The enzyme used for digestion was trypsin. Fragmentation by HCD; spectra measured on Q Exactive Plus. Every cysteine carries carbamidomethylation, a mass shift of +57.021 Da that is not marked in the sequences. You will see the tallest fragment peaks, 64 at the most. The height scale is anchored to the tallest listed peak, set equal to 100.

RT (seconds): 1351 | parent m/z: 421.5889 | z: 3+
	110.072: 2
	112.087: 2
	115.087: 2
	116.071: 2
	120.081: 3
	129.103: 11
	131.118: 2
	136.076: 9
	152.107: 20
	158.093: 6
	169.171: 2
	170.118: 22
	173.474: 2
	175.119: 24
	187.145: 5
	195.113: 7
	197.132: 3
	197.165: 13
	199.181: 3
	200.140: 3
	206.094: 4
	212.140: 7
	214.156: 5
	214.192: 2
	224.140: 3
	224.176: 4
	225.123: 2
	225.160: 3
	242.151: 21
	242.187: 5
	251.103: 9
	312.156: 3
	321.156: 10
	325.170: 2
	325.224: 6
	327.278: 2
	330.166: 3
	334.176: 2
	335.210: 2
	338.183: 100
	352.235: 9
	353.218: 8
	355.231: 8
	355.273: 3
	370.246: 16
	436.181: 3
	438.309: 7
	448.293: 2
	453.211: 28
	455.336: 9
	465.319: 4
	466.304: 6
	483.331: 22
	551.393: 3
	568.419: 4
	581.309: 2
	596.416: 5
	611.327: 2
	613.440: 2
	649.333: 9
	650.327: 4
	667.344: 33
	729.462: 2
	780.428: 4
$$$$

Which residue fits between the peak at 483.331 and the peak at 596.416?
The two peaks differ by 113.085; this matches leucine or isoleucine (L/I), residue mass 113.084.

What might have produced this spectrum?
KLQLIK[hydroxyisobutyryl]DYR
Probability correct: 90%

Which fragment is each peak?
- 112.087: imm. R-NH3
- 136.076: imm. Y
- 158.093: y1-NH3
- 175.119: y1
- 214.156: int. LQ-CO
- 214.192: a2
- 224.176: b2-H2O
- 225.160: b2-NH3
- 242.151: int. LQ
- 242.187: b2
- 321.156: y2-NH3
- 325.170: y4-H2O^2
- 330.166: int. K[hydroxyisobutyryl]D
- 334.176: y4^2
- 338.183: y2
- 352.235: b3-H2O
- 353.218: b3-NH3
- 370.246: b3
- 436.181: y3-NH3
- 453.211: y3
- 455.336: a4
- 465.319: b4-H2O
- 466.304: b4-NH3
- 483.331: b4
- 568.419: a5
- 596.416: b5
- 649.333: y4-H2O
- 667.344: y4
- 780.428: y5

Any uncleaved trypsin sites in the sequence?
1 found, after K1.